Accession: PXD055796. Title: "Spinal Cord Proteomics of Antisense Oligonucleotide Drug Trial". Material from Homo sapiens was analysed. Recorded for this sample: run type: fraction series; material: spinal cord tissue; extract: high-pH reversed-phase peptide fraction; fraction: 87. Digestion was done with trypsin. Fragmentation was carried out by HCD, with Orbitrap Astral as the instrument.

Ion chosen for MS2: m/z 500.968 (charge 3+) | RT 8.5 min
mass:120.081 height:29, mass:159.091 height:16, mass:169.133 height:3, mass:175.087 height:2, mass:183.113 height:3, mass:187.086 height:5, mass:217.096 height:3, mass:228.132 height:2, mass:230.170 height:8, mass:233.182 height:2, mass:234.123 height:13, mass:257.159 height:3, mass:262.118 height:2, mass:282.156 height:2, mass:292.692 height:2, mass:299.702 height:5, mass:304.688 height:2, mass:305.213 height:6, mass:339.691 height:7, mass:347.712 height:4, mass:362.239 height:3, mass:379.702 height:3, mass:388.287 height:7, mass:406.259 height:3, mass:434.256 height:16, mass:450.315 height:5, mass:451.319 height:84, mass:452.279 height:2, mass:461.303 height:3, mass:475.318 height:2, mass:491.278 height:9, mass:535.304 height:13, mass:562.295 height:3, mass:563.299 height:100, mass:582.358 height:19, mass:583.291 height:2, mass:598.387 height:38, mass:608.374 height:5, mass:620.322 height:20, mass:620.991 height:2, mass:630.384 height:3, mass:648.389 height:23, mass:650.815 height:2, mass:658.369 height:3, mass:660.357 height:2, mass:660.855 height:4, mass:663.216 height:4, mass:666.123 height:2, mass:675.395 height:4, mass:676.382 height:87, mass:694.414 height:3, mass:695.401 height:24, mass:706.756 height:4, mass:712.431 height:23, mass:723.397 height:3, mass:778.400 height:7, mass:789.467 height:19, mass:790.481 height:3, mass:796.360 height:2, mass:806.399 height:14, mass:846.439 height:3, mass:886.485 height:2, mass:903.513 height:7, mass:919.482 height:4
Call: (tmtpro)-EELINFK(tmtpro) [fairly confident]
Modifications: a TMTpro tag on the N-terminus and a TMTpro tag on K7
Explained intensity: 71%
Bond coverage: 6 of 6
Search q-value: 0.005
Source protein: Sorting nexin-5 (SNX5, Q9Y5X3)
Species: Homo sapiens
Observed mass: 1499.882 Da
Fragment assignments:
- 120.081: Imm-F
- 228.132: IN internal
- 234.123: NF-CO internal
- 262.118: NF internal
- 299.702: y2++
- 305.213: intact tag
- 406.259: a1+
- 434.256: b1+
- 451.319: y1+
- 535.304: a2+
- 563.299: b2+
- 598.387: y2+
- 648.389: a3+
- 658.369: b3-H2O+
- 676.382: b3+
- 695.401: y3-NH3+
- 712.431: y3+
- 789.467: b4+
- 886.485: b5-NH3+
- 903.513: b5+